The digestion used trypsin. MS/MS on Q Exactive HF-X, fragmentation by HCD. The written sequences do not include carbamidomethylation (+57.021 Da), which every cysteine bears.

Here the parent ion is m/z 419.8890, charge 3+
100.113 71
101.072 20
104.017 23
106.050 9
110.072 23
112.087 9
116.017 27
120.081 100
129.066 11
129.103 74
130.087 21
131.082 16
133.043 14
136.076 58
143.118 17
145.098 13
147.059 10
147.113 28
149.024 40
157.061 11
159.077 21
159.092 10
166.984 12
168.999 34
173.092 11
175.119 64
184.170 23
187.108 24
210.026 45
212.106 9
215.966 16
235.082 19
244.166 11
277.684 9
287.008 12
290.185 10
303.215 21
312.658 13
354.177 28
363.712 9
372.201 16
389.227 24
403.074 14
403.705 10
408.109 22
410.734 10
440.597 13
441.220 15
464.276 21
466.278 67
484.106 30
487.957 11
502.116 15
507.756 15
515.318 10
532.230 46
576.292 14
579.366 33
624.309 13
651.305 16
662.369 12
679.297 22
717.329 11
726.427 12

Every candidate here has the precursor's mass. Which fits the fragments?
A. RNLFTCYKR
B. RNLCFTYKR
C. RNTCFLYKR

(C)
Matched b and y ion counts: 3 for A, 3 for B and 10 for C.

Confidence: 99%
Fragment ions: 112.087 R-NH3 immonium, 120.081 F immonium, 133.043 C(cam) immonium, 136.076 Y immonium, 175.119 y_1+, 290.185 y_4++, 303.215 y_2+, 363.712 y_5++, 372.201 b_3+, 466.278 y_3+, 532.230 b_4+, 579.366 y_4+, 651.305 a_5+, 679.297 b_5+, 726.427 y_5+